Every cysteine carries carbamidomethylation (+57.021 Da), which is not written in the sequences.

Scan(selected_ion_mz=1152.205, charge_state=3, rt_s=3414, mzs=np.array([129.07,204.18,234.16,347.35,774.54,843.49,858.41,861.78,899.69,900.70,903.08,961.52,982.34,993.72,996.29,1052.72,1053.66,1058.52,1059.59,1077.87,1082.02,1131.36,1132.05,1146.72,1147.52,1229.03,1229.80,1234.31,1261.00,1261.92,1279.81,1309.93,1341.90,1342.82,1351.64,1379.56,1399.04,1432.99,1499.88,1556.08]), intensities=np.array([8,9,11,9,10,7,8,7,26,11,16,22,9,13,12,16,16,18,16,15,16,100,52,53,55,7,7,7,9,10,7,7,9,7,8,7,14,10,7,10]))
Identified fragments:
129.07: y(1)-H2O
234.16: y(2)
347.35: y(3)
774.54: b(7)
961.52: b(28)^3
996.29: b(17)^2
1052.72: b(18)^2
1132.05: y(23)-NH3^2 or y(23)-H2O^2
1147.52: a(10)
1261.00: y(25)^2 or b(24)^2
1351.64: y(15)
1379.56: b(12)
1399.04: y(27)^2
Putative IDs:
* KEAENSDCLQGFQVCHSLGGGTGSGM[Oxidation]GTLLISK, probability 90%
PTMs: oxidation on M26
Chemical formula: C142H232N42O52S3
Calculated monoisotopic mass: 3453.5963 Da
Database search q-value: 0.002

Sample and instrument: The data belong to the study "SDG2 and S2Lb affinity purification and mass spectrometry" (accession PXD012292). Sample organism: Arabidopsis thaliana. Affinity purification-mass spectrometry was used to identify proteins interacting with the Arabidopsis histone H3K4 methyltransferase SDG2 and the COMPASS-like subunit S2Lb. Immunoprecipitates from myc-SDG2 and S2Lb-GFP expressing seedlings were compared with wild-type seedling controls across biological replicates. Experimental condition: material: seedlings; time: 10 days old. The protease used was trypsin. Which instrument? Orbitrap Fusion. Fragment m/z values are accurate only to about 0.5.